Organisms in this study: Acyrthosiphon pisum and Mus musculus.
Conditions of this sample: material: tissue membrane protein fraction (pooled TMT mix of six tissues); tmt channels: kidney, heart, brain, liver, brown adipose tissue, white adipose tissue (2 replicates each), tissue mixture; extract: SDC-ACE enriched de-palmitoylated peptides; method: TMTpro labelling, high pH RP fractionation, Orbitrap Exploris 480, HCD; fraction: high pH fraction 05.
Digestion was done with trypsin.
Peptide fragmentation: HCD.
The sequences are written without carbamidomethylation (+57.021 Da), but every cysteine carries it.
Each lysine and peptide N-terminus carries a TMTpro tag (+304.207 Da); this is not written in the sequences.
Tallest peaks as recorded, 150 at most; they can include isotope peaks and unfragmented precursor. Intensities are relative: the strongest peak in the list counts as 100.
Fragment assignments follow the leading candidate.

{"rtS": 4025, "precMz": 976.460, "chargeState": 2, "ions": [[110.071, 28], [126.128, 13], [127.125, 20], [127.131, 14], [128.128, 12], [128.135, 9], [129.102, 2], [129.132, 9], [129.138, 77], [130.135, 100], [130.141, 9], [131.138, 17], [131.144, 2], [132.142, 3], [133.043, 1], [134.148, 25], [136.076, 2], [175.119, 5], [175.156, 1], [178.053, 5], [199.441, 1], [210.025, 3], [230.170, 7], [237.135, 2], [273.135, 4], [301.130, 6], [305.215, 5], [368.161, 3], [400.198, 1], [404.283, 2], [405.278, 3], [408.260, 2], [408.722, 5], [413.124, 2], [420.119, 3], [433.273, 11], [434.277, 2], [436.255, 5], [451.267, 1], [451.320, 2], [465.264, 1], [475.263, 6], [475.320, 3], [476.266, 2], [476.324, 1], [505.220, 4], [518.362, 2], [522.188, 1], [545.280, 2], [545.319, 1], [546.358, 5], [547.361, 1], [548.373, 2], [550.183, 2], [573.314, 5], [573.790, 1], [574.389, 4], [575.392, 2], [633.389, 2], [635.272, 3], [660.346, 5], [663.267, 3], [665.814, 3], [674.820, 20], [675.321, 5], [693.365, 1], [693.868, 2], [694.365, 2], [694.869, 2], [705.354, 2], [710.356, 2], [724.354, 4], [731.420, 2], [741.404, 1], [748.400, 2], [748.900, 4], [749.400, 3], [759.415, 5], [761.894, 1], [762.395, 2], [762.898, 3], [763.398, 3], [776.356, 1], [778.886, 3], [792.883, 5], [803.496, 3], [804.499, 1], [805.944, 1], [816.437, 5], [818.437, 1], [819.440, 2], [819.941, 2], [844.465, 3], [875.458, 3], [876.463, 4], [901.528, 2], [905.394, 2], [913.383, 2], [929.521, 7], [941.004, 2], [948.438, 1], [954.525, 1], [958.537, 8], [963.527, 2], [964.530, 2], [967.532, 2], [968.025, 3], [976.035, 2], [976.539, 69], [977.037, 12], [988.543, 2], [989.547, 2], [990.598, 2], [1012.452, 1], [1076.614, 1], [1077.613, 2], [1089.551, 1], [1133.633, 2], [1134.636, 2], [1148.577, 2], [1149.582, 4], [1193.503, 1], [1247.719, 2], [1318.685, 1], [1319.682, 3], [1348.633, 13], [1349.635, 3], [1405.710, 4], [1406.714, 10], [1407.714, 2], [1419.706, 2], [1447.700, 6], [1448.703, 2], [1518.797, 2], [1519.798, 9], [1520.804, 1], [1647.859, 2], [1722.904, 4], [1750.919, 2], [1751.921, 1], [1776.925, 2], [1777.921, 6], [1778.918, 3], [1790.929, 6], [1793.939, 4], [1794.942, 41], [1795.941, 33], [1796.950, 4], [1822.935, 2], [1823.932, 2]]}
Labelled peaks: 130.135 reporter | 129.138 reporter | 110.071 immonium H | 134.148 reporter | 127.125 reporter | 674.820 b10++ | 131.138 reporter | 127.131 reporter | 126.128 reporter | 1348.633 b10 | 128.128 reporter | 129.132 reporter | 130.141 reporter | 128.135 reporter | 929.521 b6 | 1447.700 b11 | 436.255 b1 | 759.415 b4 | 573.314 b2 | 305.215 cleaved tag | 792.883 b12++ | 660.346 b3 | 816.437 b5 | 675.321 b10++ isotope | 724.354 b11++ | 505.220 y3 | 420.119 CGSD internal | 1349.635 b10 isotope | 665.814 b10-H2O++ | 368.161 y2 | 132.142 reporter | 136.076 immonium Y | 131.144 reporter | 545.280 b7++ | 1419.706 a11 | 901.528 a6 | 1448.703 b11 isotope | 408.260 a1 | 731.420 a4 | 1193.503 y10 | 1089.551 b7 | 741.404 b4-H2O | 545.319 a2 | 400.198 VHY internal | 133.043 immonium C(cam) | 573.790 b8++
Possible sequences:
1. MHSVGICGSDVHYW [99%]
PTMs: only the fixed ones | Elemental formula: C80[13C]7H127N21[15N]2O24S2 | Theoretical neutral mass: 1950.9041 Da | Matched intensity: 51% | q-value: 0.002 | From protein: Sorbitol dehydrogenase (Sord, Q64442) | Peptide ends: one end was not made by the enzyme